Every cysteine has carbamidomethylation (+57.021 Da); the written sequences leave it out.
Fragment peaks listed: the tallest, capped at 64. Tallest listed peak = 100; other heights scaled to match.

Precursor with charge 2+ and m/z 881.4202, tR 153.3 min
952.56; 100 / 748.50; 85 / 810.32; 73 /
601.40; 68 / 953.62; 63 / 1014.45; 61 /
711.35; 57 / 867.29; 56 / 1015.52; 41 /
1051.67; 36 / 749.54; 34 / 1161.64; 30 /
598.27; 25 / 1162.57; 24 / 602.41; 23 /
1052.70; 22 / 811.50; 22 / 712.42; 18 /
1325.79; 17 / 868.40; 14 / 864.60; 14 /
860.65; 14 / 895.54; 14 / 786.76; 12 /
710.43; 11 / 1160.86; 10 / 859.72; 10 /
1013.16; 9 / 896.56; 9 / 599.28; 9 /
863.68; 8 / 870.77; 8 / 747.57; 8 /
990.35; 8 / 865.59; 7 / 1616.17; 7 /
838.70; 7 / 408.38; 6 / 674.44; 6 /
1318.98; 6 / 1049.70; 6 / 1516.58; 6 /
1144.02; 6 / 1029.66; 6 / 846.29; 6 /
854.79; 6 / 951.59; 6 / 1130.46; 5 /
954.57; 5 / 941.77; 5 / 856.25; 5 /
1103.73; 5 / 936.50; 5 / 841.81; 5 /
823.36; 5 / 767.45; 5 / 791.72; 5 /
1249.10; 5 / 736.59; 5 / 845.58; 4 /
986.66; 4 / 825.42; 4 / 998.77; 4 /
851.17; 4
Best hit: [+43.0058]-FYEDIVGFFPEEVK
Conf.: 0.90
Also possible: none found
Monoisotopic mass: 1760.8298 Da
Error: -2.2 ppm
Explained intensity: 70%
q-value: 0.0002
Source protein: Uncharacterized protein YydD (yydD, Q45598)
Precursor neutral mass: 1760.826 Da
Stretches of unproven order: Y2-D4, P10-K14
Peak identities: b4 at 598.27, b4 isotope at 599.28, y5 at 601.40, y5 isotope at 602.41, b5 at 711.35, b5 isotope at 712.42, y6 at 748.50, y6 isotope at 749.54, y13++ at 786.76, b6 at 810.32, b6 isotope at 811.50, y7 at 895.54, y7 isotope at 896.56, y8 at 952.56, y8 isotope at 953.62, b8 at 1014.45, b8 isotope at 1015.52, y9 at 1051.67, y9 isotope at 1052.70, b9 at 1161.64, b9 isotope at 1162.57

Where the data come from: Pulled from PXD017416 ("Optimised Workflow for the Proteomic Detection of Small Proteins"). The analysed material came from Bacillus subtilis subsp. subtilis str. 168. Conditions of this sample: strain: 168 trp+; material: cells; extract: Lys-C digest; method: LTQ Orbitrap Elite, CID. Note that fragmentation was by CID. Fragment tolerance: 0.5 m/z.